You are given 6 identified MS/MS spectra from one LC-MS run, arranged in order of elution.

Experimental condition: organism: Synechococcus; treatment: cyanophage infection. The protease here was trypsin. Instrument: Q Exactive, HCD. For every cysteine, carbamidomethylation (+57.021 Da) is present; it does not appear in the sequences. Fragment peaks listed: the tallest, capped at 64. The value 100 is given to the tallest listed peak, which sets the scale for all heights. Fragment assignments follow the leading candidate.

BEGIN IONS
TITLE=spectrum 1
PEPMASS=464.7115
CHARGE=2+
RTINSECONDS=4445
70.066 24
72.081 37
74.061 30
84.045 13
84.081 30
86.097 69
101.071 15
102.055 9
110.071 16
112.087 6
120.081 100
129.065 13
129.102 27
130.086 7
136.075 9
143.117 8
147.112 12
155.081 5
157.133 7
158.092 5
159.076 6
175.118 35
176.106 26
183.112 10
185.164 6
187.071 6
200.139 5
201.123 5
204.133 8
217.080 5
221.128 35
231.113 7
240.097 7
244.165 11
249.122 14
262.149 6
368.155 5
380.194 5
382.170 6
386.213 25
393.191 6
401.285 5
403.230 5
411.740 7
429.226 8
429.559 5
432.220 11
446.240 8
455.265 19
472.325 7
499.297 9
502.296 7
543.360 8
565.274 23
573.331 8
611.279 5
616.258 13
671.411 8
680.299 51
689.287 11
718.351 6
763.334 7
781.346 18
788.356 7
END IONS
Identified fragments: {"175.118": "y1", "262.149": "y2", "393.191": "y3", "565.274": "y5", "680.299": "y6", "781.346": "y7", "249.122": "b2", "158.092": "y1-NH3", "763.334": "y7-H2O", "382.170": "y7-H2O²⁺", "231.113": "b2-H2O", "221.128": "a2", "74.061": "imm(T)", "112.087": "imm(R-NH3)", "120.081": "imm(F)"}
Peptide: FTDTAMSR
How sure: very high
Modifications: none; Mass error: -3.8 ppm

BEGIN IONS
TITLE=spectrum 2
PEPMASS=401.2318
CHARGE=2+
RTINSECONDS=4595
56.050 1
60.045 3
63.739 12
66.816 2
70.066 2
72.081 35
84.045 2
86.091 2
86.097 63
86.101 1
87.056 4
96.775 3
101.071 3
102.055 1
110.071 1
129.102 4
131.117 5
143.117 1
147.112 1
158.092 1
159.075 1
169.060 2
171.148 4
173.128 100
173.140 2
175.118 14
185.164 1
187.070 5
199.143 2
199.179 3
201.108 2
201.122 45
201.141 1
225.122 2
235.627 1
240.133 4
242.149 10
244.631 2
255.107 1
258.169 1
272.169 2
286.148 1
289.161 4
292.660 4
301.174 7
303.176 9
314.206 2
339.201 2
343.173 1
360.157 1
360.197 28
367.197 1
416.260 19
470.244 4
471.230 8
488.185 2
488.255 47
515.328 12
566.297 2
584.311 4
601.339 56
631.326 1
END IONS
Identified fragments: {"175.118": "y1", "289.161": "y2", "360.197": "y3", "488.255": "y4", "244.631": "y4²⁺", "601.339": "y5", "301.174": "y5²⁺", "201.122": "b2", "314.206": "b3", "158.092": "y1-NH3", "343.173": "y3-NH3", "470.244": "y4-H2O", "471.230": "y4-NH3", "584.311": "y5-NH3", "292.660": "y5-NH3²⁺", "60.045": "a1", "173.128": "a2", "242.149": "internal LQ", "84.045": "imm(Q-NH3)", "86.097": "imm(L/I)", "87.056": "imm(N)", "101.071": "imm(Q)"}
Peptide: SLLQANR
How sure: very high
Modifications: none; Mass error: -1.7 ppm

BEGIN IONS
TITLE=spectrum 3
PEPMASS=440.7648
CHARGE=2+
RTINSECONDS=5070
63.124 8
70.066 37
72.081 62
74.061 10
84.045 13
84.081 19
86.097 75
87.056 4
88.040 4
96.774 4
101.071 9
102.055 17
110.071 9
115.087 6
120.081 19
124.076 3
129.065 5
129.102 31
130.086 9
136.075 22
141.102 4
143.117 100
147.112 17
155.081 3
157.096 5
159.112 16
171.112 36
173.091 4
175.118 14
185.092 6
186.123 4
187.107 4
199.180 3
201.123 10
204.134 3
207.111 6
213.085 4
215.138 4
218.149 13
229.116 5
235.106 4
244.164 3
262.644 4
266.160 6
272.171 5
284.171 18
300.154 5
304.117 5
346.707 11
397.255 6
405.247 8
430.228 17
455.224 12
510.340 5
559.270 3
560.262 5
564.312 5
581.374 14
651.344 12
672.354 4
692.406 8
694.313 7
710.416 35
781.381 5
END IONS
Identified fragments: {"147.112": "y1", "284.171": "y2", "397.255": "y3", "510.340": "y4", "581.374": "y5", "710.416": "y6", "405.247": "y7²⁺", "171.112": "b2", "300.154": "b3", "129.102": "y1-H2O", "130.086": "y1-NH3", "266.160": "y2-H2O", "692.406": "y6-H2O", "346.707": "y6-H2O²⁺", "143.117": "a2", "201.123": "internal VE-CO", "229.116": "internal VE", "72.081": "imm(V)", "84.045": "imm(E-H2O)", "84.081": "imm(K-NH3)", "86.097": "imm(L/I)", "102.055": "imm(E)", "110.071": "imm(H)"}
Peptide: AVEALLHK
How sure: very high
Modifications: none; Mass error: -3.1 ppm

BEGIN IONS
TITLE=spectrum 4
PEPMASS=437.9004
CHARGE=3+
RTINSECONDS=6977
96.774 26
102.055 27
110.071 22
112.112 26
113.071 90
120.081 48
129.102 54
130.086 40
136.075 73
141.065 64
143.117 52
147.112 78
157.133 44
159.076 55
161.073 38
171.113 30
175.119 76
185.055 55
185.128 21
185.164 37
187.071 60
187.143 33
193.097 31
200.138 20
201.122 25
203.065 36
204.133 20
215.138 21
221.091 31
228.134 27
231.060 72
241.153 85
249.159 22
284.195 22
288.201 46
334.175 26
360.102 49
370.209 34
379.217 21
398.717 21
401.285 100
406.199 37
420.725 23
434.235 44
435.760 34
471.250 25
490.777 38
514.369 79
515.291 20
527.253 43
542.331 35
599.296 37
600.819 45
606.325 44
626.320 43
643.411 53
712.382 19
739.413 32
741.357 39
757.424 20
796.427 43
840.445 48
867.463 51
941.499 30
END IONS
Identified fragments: {"147.112": "y1", "527.253": "y4", "626.320": "y5", "739.413": "y6", "370.209": "y6²⁺", "840.445": "y7", "420.725": "y7²⁺", "941.499": "y8", "471.250": "y8²⁺", "187.071": "b2", "129.102": "y1-H2O", "130.086": "y1-NH3", "159.076": "a2", "110.071": "imm(H)"}
Peptide: ADALTTIVHQDK
How sure: very high
Modifications: none; Mass error: -2.8 ppm

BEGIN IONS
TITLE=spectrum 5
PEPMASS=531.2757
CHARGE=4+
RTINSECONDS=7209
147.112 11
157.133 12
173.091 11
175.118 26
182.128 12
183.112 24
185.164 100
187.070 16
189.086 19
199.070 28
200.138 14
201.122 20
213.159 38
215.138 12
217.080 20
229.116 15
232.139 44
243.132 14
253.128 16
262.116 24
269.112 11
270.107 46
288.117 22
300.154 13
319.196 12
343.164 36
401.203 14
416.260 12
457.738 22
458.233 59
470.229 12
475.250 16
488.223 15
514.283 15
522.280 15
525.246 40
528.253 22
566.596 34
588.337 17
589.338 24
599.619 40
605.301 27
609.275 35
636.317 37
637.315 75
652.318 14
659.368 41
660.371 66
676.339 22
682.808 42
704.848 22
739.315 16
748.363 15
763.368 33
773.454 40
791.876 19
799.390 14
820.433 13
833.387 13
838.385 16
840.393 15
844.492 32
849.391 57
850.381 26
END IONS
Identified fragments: {"175.118": "y1", "232.139": "y2", "636.317": "y12²⁺", "704.848": "y13²⁺", "470.229": "y13³⁺", "748.363": "y14²⁺", "791.876": "y15²⁺", "528.253": "y15³⁺", "849.391": "y16²⁺", "566.596": "y16³⁺", "599.619": "y17³⁺", "637.315": "y18³⁺", "213.159": "b2", "840.393": "y16-H2O²⁺", "185.164": "a2", "300.154": "internal LAD"}
Peptide: VILVDSSHGEVDRPSLADGR
How sure: high
Modifications: none; Mass error: -3.6 ppm
Another precursor seems to contribute: DTALAIVNDK/2 at m/z 530.29, with y1 147.112, b2 217.080, b3 288.117, b4 401.203, y4 475.250, y6 659.368

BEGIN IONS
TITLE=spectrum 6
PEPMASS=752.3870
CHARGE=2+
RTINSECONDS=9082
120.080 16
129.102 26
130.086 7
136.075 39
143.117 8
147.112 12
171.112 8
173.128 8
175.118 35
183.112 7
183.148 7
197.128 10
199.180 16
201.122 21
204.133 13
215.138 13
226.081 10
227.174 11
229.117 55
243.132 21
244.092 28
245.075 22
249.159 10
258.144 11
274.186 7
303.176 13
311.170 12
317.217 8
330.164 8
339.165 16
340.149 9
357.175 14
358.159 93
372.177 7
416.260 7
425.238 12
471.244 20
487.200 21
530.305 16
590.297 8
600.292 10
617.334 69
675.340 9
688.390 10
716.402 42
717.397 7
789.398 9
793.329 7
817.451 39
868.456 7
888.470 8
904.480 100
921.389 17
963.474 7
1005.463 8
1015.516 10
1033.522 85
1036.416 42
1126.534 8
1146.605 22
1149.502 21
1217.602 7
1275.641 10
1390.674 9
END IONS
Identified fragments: {"175.118": "y1", "303.176": "y2", "416.260": "y3", "530.305": "y4", "617.334": "y5", "716.402": "y6", "817.451": "y7", "904.480": "y8", "1033.522": "y9", "1146.605": "y10", "1275.641": "y11", "1390.674": "y12", "229.117": "b2", "358.159": "b3", "471.244": "b4", "1015.516": "y9-H2O", "340.149": "b3-H2O", "201.122": "a2", "330.164": "a3", "215.138": "internal EL-CO", "243.132": "internal EL", "245.075": "internal DE", "372.177": "internal ELE", "487.200": "internal DELE"}
Peptide: IDELESTVSNLQR
How sure: very high
Modifications: none; Mass error: +1.2 ppm